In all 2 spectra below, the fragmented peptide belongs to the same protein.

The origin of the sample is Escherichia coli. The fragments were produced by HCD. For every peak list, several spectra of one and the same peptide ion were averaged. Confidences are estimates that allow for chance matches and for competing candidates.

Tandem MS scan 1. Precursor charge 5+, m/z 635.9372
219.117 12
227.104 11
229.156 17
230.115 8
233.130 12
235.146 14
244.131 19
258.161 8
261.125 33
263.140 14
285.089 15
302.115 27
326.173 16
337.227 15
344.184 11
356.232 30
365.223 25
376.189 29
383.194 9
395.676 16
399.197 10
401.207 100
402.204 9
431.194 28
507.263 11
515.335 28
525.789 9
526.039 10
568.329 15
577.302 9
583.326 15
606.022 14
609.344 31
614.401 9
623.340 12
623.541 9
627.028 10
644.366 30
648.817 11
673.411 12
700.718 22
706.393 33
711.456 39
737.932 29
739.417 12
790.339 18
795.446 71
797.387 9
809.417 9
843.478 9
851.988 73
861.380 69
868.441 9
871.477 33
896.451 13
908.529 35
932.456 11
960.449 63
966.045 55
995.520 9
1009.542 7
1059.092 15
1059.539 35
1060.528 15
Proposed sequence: M(ox)VEREEAVVWDILDEVIREHPVLLNR (high, 99%)
Fragment ions: 219.117 is a2, 302.115 is int WD, 356.232 is y6++, 395.676 is b6++, 431.194 is b7++, 515.335 is y4, 568.329 is y14+++, 606.022 is y15+++, 614.401 is y5, 644.366 is y16+++, 673.411 is y11++, 706.393 is y17+++, 711.456 is y6, 737.932 is y12++, 739.417 is y18+++, 790.339 is b6, 795.446 is y13++, 797.387 is b7-CH4SO, 843.478 is y14-NH3++, 851.988 is y14++, 861.380 is b7, 896.451 is b8-CH4SO, 908.529 is y15++, 932.456 is a8, 960.449 is b8, 966.045 is y16++, 995.520 is b9-CH4SO, 1059.092 is y17++

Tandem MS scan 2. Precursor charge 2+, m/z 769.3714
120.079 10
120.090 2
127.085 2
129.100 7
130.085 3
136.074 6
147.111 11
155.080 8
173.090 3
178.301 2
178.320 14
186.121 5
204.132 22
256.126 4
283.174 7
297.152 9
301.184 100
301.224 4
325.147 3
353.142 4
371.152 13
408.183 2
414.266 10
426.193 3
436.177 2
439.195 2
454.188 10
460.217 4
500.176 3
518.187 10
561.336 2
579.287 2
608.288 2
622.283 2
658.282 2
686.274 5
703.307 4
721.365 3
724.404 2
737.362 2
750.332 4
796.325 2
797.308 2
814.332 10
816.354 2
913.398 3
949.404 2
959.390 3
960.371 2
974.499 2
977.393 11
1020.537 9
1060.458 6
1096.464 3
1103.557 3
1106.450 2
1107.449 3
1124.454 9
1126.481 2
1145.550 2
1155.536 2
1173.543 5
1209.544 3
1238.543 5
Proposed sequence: PGTDM(ox)PAQYFLPGK (high, 99%)
Fragment ions: 120.079 is imm F, 127.085 is a2, 129.100 is y1-H2O, 130.085 is y1-NH3, 136.074 is imm Y, 147.111 is y1, 155.080 is b2, 186.121 is y2-H2O, 204.132 is y2, 256.126 is b3, 283.174 is y3-H2O, 297.152 is int PAQ, 301.184 is y3, 353.142 is b4-H2O, 371.152 is b4, 414.266 is y4, 439.195 is int QYF, 454.188 is b5-CH4SO, 460.217 is int PAQY, 500.176 is b5-H2O, 518.187 is b5, 561.336 is y5, 622.283 is b7-CH4SO, 658.282 is a7, 686.274 is b7, 737.362 is parent-CH4SO++, 750.332 is b8-CH4SO, 796.325 is b8-H2O, 797.308 is b8-NH3, 814.332 is b8, 913.398 is b9-CH4SO, 949.404 is a9, 959.390 is b9-H2O, 960.371 is b9-NH3, 977.393 is b9, 1020.537 is y9, 1060.458 is b10-CH4SO, 1096.464 is a10, 1106.450 is b10-H2O, 1107.449 is b10-H2O iso1, 1124.454 is b10, 1173.543 is b11-CH4SO

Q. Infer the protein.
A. DNA-directed RNA polymerase subunit beta' (rpoC, P0A8T7).

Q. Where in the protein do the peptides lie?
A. MVEREEAVVWDILDEVIREHPVLLNR (400-425), PGTDMPAQYFLPGK (1091-1104).

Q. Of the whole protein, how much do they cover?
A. Coverage 3% (40/1407 residues).